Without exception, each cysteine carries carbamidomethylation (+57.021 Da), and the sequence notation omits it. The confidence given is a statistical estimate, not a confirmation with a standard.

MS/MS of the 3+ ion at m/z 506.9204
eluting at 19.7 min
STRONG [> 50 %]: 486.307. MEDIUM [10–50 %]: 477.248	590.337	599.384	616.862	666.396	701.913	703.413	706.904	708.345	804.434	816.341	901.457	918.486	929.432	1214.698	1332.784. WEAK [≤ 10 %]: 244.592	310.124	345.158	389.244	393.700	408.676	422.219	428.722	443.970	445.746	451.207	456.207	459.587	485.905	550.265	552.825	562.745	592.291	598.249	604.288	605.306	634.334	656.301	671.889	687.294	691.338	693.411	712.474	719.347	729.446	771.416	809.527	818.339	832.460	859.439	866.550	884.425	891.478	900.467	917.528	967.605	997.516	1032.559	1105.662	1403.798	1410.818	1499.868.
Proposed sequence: VVHM(+15.99)M(+15.99)GELLGWSK 0.90
Modifications: oxidation on M4 and oxidation on M5
Formula: C67H107N17O19S2
Monoisotopic mass: 1517.7371 Da
Matched intensity: 17%
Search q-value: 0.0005
From protein: Glycerol-3-phosphate dehydrogenase (AM587_10005591, W2GX94)
Residues: 584-596
Organism: Phytophthora nicotianae
Residues the ladder does not order: V1-G6, W11-K13
Identified fragments: 590.337 = y5; 703.413 = y6; 816.341 = b7; 477.248 = y4; 929.432 = b8; 687.294 = b6; 408.676 = b7^2; 832.460 = y7; 550.265 = b10^2; 456.207 = b8-H2O^2
Likely interfering peptide: NAVQHTGPILPITR (3+), giving 486.307 = y4; 708.345 = b7; 712.474 = y6; 809.527 = y7; 866.550 = y8; 918.486 = b9

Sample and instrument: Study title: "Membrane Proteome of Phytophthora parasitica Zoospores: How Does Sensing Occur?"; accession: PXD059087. The sample originates from Phytophthora nicotianae. Sample conditions: material: zoospore flagella membrane fraction; time: zoospore stage; medium: V8 liquid medium, then 2% water agar for 7 days, zoospores released in water; extract: membrane-enriched (Mem-PER), SDS-PAGE gel band in-gel tryptic digest. The proteins underwent trypsin digestion. Acquisition instrument: timsTOF Pro.